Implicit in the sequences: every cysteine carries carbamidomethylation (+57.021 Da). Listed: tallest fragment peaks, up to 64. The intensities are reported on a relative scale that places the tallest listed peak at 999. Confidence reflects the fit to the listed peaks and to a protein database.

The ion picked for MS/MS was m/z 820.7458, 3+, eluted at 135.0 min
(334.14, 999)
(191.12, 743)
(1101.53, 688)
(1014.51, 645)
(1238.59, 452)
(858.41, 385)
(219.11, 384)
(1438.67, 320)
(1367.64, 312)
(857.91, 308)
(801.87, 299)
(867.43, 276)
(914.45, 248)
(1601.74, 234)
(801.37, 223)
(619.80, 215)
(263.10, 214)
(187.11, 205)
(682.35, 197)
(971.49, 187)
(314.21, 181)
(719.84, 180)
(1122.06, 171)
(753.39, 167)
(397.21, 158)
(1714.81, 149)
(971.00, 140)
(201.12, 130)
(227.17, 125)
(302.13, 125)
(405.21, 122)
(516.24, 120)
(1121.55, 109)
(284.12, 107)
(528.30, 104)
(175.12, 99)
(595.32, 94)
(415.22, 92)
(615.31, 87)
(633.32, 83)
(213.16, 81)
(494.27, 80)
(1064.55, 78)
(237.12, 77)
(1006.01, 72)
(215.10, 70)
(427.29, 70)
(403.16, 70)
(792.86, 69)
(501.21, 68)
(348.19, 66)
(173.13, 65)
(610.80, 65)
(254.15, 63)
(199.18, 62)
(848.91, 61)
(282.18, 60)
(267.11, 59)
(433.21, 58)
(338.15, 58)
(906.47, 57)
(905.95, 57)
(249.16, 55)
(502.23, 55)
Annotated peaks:
mz,ion
175.12,y_1
494.27,y_4
595.32,y_5
682.35,y_6
753.39,y_7
867.43,y_8
1014.51,y_9
1101.53,y_10
1238.59,y_11
619.80,y_11(2+)
1367.64,y_12
1438.67,y_13
719.84,y_13(2+)
1601.74,y_14
801.37,y_14(2+)
1714.81,y_15
857.91,y_15(2+)
914.45,y_16(2+)
971.00,y_17(2+)
219.11,b_2
334.14,b_3
433.21,b_4
633.32,b_6
610.80,y_11-H2O(2+)
792.86,y_14-NH3(2+)
848.91,y_15-H2O(2+)
502.23,b_5-H2O
615.31,b_6-H2O
191.12,a_2
405.21,a_4
173.13,internal-SL-CO
187.11,internal-VS
199.18,internal-LI-CO
201.12,internal-SL
215.10,internal-DV
227.17,internal-LI
263.10,internal-FD
267.11,internal-EH
284.12,internal-DVS-H2O
302.13,internal-DVS
314.21,internal-SLI
338.15,internal-AEH
348.19,internal-LYA
415.22,internal-DVSL
427.29,internal-SLIL
501.21,internal-YAEH
801.87,y_14(2+) 13C
858.41,y_15(2+) 13C
971.49,y_17(2+) 13C
Peptide call: AFDVSLILYAEHSFNASTFTAR
Assignment confidence: 99%
Alternatives: nothing close
Precursor mass error: +1.4 ppm
Share of listed intensity explained: 89%
Neutral mass: 2459.216 Da

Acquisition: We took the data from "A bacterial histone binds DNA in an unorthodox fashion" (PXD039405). The sample: organism: Bdellovibrio bacteriovorus; material: cells; extract: whole cell extract; method: Q Exactive, HCD, 120 min gradient. Protease for the digest: trypsin. Peptide fragmentation: HCD.